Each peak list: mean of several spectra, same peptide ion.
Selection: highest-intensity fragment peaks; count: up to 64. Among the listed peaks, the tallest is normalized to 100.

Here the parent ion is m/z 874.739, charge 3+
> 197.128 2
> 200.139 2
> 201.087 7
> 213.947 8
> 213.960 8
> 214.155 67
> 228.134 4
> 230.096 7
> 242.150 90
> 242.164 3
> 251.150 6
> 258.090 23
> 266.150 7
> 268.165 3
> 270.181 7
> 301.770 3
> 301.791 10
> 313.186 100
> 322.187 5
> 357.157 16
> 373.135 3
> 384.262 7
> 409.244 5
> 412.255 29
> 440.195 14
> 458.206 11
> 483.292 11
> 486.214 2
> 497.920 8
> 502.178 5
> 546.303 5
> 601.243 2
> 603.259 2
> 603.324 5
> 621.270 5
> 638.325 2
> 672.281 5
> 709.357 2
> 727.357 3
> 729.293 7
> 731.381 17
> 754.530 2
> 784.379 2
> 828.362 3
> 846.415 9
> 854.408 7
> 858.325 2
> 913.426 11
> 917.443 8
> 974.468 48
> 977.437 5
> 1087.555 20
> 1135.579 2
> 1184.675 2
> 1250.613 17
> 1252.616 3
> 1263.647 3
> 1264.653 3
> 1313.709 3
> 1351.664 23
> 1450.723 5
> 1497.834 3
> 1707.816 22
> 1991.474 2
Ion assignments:
mz,ion
242.15,internal AAV
313.19,internal AAVA
373.14,internal AEDG
409.24,y3
546.30,y4
603.32,y5
731.38,y7
846.42,y8
917.44,y9
974.47,y10
1087.56,y11
1250.61,y12
1351.66,y13
1450.72,y14
Putative peptide: [Carboxymethyl]-IAAVAEDGEPC[Carboxymethyl]VTYIGADGAGHYVK
Conf.: high
PTMs: carboxymethylation on the N-terminus and carboxymethylation on C11; Calculated monoisotopic mass: 2621.1955 Da; Matched intensity: 48%; From protein: 6-phosphogluconate dehydrogenase, decarboxylating (gnd, P00350); Species: Escherichia coli; Residues whose order the peaks leave open: I1-C11, G19-A20, Y23-K25

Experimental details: The sample material stems from Escherichia coli. Fragmentation technique: HCD.